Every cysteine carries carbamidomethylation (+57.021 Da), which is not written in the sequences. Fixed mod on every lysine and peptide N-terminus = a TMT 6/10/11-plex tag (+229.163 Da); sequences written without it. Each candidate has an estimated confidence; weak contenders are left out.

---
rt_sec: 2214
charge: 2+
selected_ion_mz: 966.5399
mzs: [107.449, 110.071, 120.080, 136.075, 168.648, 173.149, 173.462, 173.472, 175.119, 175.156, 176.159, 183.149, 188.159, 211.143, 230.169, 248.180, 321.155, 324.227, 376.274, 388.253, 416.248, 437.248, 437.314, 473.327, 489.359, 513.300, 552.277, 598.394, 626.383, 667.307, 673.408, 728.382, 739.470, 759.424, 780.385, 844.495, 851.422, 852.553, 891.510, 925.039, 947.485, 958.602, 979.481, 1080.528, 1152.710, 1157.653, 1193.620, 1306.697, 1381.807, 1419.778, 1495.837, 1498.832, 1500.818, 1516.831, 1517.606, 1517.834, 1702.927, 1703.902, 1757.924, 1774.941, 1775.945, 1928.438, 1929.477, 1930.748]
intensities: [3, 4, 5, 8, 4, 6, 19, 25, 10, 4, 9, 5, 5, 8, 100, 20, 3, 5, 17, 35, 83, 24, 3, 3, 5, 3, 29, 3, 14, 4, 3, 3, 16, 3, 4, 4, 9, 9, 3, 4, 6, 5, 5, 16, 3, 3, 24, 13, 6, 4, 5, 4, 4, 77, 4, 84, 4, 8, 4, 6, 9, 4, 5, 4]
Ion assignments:
175.119  y1+ +R
437.248  y3+ +VY
552.277  y4+ +D
667.307  y5+ +D
780.385  y6+ +I
851.422  y7+ +A
979.481  y8+ +Q
1080.528  y9+ +T
1193.620  y10+ +L
1306.697  y11+ +I
1419.778  y12+ +I
1516.831  y13+ +P
416.248  b1+ +W
513.300  b2+ +P
626.383  b3+ +I
739.470  b4+ +I
852.553  b5+ +L
1495.837  b11+
321.155  y2-NH3+
1498.832  y13-H2O+
388.253  a1+
598.394  a3+
183.149  int. PI-CO
211.143  int. PI
324.227  int. PII
437.314  int. PIIL
136.075  Imm-Y
230.169  tag ion
1517.834  y13+ M+1
Candidates, best first:
1) WPIILTQAIDDVYR, 99%
Modified residues: only the fixed ones | Theoretical neutral mass: 1931.0719 Da | Share of listed intensity explained: 73% | Bond coverage: 12 of 13 | Taxon: Chaetomium thermophilum

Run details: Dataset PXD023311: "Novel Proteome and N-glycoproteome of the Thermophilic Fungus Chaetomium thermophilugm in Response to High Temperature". Organism(s): Thermochaetoides thermophila. Protease: trypsin. MS/MS on Q Exactive Plus, fragmentation by HCD.